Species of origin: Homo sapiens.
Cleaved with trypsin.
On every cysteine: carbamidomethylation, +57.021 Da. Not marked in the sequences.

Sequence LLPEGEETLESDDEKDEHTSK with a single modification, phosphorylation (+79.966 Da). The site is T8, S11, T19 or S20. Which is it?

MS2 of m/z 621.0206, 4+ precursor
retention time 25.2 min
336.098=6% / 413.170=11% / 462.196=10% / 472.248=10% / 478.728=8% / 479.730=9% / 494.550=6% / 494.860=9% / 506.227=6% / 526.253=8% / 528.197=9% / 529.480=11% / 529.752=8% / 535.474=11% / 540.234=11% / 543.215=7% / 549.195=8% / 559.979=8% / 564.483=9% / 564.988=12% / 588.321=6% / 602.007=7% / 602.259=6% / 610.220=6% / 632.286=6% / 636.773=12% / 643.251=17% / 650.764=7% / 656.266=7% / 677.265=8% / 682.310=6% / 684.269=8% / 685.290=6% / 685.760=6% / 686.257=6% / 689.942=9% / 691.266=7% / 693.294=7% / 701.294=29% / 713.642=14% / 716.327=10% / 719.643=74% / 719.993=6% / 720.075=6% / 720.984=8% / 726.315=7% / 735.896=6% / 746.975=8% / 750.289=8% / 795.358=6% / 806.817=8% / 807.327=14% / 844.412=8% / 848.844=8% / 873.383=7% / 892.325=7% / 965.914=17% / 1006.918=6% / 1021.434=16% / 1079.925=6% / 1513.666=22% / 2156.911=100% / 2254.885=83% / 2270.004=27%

Answer: S11 (LLPEGEETLES(ph)DDEKDEHTSK). Ion evidence (y11^2 at 685.760, y12^2 at 750.289 and y13^2 at 806.817) fits S11, not T8. A fit to y4 at 472.248, y6 at 716.327 and y7 at 844.412 is obtained with S11 and not with T19. The signal assigned to y4 at 472.248, y6 at 716.327 and y7 at 844.412 is compatible with S11 and not with S20.

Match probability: 99%
Fragment ions: y4 (472.248); y8-17^2 (478.728); y10^2 (602.259); y11-98^2 (636.773); y11^2 (685.760); y11^2 iso1 (686.257); y12-98^2 (701.294); y6 (716.327); y12^2 (750.289); y13^2 (806.817); y7 (844.412); y14-17^2 (848.844); y17-98^2 (965.914); y19-98 (2156.911); y19 (2254.885); y20-98 (2270.004)